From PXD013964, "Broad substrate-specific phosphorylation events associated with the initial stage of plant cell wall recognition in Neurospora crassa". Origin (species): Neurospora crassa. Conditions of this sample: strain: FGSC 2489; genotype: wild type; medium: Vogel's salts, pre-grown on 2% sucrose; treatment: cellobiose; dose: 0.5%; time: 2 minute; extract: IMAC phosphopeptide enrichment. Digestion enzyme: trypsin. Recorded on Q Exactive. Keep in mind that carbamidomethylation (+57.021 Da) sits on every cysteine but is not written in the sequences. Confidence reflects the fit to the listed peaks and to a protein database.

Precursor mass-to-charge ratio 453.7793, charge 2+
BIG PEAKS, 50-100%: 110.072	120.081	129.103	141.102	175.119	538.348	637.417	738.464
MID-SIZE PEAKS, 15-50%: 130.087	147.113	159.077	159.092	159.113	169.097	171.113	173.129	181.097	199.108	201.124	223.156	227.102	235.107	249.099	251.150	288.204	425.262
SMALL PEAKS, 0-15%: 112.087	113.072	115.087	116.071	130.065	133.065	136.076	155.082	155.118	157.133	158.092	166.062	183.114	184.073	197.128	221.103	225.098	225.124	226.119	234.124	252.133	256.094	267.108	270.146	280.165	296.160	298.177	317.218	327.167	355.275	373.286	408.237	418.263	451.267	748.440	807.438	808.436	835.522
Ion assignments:
y1	175.119
y2	288.204
y3	425.262
y4	538.348
y5	637.417
y6	738.464
y7	835.522
y7++	418.263
b2	169.097
b3	270.146
y1-NH3	158.092
y3-NH3	408.237
b3-H2O	252.133
a2	141.102
internal PT-CO	171.113
internal TV-CO	173.129
internal PT-H2O	181.097
internal TV-H2O	183.114
internal PT	199.108
internal TV	201.124
internal LH-CO	223.156
internal LH	251.150
internal PTV-H2O	280.165
internal PTV	298.177
internal TVLH	451.267
Imm-H	110.072
Imm-R-NH3	112.087
Best hit: APTVLHLR, probability 0.99
Matched intensity: 59% | Cleavages seen: 7 of 7 | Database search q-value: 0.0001 | Protein's organism: Neurospora crassa | Measured neutral mass: 905.544 Da | Order taken from the database: none